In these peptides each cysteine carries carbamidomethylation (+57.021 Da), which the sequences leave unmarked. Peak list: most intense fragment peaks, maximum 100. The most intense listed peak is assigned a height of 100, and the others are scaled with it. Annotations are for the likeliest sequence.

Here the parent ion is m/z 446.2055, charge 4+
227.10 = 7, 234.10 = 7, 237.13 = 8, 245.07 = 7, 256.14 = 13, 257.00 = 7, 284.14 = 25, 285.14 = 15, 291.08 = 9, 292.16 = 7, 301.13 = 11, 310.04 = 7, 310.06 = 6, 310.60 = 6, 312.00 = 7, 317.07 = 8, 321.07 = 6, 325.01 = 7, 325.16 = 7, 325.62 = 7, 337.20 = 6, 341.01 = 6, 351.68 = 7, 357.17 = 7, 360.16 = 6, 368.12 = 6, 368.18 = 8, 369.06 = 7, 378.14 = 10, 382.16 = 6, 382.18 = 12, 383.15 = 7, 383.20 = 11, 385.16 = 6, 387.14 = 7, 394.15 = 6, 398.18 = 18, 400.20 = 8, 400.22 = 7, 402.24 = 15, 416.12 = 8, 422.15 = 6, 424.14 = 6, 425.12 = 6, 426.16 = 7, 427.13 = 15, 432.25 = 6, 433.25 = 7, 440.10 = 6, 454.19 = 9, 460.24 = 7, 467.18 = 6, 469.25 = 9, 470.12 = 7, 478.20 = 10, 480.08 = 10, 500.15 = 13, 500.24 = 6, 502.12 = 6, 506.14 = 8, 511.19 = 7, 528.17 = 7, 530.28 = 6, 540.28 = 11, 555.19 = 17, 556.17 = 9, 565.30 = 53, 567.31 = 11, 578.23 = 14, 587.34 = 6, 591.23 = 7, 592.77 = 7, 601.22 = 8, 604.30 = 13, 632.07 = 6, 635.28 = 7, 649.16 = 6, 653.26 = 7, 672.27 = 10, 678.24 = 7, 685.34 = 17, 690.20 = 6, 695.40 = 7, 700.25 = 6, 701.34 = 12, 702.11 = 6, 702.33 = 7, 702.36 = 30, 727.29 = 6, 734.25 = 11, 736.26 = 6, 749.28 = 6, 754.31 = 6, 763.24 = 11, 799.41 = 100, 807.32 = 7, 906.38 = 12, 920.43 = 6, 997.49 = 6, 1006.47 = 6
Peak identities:
mz,ion
799.41,y7
565.30,y5
702.36,y6
284.14,b2
398.18,int PHY
685.34,y6-NH3
402.24,y4
256.14,a2
500.15,int DCSH
383.20,b3
400.20,int HYV
351.68,y6++
1006.47,y9-NH3
Proposed sequence: PWVTDCSHPHYVAGR
Estimated confidence: 0.90
Could also be: none in contention
Modified residues: only the fixed ones | Elemental formula: C79H112N24O22S

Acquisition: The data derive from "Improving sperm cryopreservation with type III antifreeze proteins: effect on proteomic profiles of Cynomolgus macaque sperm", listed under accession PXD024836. Experimental condition: organism: Macaca fascicularis; material: sperm. Digest: trypsin. Instrument used: timsTOF Pro.